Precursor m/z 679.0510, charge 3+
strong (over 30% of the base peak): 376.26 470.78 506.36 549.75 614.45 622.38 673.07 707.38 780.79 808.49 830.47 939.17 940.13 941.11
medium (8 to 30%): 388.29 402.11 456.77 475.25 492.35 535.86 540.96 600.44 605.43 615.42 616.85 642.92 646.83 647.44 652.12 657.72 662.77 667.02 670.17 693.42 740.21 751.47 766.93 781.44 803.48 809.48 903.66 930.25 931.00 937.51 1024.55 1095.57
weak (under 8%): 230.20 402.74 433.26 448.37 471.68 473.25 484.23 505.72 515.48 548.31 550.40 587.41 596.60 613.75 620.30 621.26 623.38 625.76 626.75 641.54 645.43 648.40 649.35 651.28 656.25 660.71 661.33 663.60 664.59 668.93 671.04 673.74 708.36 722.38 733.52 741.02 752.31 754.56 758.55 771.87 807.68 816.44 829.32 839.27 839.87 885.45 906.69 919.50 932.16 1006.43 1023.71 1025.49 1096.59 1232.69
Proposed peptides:
1. (tmt)-K(tmt)SEHASEGEFVK(tmt), probability 0.99
PTMs: a TMT 6/10/11-plex tag on the N-terminus, a TMT 6/10/11-plex tag on K1 and a TMT 6/10/11-plex tag on K12; Formula: C82[13C]12H150N19[15N]3O27; Bond coverage: 10 of 11; Observed mass: 2034.131 Da
Peak identities:
y1: 376.26
b4^2: 470.78
y2: 475.25
b5^2: 506.36
b6-H2O^2: 540.96
y8^2: 548.31
b6^2: 549.75
b1: 587.41
b7-H2O^2 or y3-NH3: 605.43
b7^2: 614.45
y9^2: 616.85
y3: 622.38
y3 isotope: 623.38
b8^2: 642.92
precursor-H2O^3: 673.07
b9^2: 707.38
y4-H2O: 733.52
y4: 751.47
y4 isotope: 752.31
b10^2: 780.79
b3: 803.48
y5: 808.49
y5 isotope: 809.48
b11^2: 830.47
y6-H2O: 919.50
y6: 937.51
y7: 1024.55
y7 isotope: 1025.49
y8: 1095.57
y8 isotope: 1096.59
y9: 1232.69

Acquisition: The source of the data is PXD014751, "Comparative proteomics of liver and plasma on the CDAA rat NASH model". Sample species: Rattus norvegicus. The sample: strain: Han Wistar (RjHan:WI); time: 12 weeks on diet; diet: CDAA and CSAA animals mixed in one TMT plex. Cleaved with trypsin. Spectra were acquired by CID fragmentation; the instrument was Orbitrap Fusion Lumos. Fragment tolerance: 0.5 m/z.